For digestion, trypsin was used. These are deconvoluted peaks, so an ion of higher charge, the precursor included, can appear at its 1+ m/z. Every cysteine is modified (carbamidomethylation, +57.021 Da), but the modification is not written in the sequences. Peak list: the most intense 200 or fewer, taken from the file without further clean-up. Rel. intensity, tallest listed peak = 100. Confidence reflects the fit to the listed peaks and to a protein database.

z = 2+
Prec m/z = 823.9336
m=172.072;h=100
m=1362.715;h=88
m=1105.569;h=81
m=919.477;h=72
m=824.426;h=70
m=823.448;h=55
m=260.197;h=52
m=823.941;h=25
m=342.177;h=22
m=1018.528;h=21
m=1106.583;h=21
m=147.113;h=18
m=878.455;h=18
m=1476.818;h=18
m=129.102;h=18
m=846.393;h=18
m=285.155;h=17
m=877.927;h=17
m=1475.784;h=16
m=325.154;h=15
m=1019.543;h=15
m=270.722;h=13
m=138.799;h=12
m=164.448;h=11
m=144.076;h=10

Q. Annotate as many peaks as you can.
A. {"129.102": "y1-H2O", "144.076": "a1", "147.113": "y1", "172.072": "b1", "260.197": "y2", "285.155": "b2", "325.154": "b3-NH3", "342.177": "b3", "919.477": "y8", "1018.528": "y9", "1105.569": "y10", "1362.715": "y13", "1475.784": "y14"}

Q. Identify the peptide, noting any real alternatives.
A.
1. [Carbamyl]-QLGSLSVSAKEEDIK | very likely, 85%

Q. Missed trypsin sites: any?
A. Yes: after K10 (1 in all).

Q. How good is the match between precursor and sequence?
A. Against the calculated m/z of 823.9334, the error is +0.2 ppm.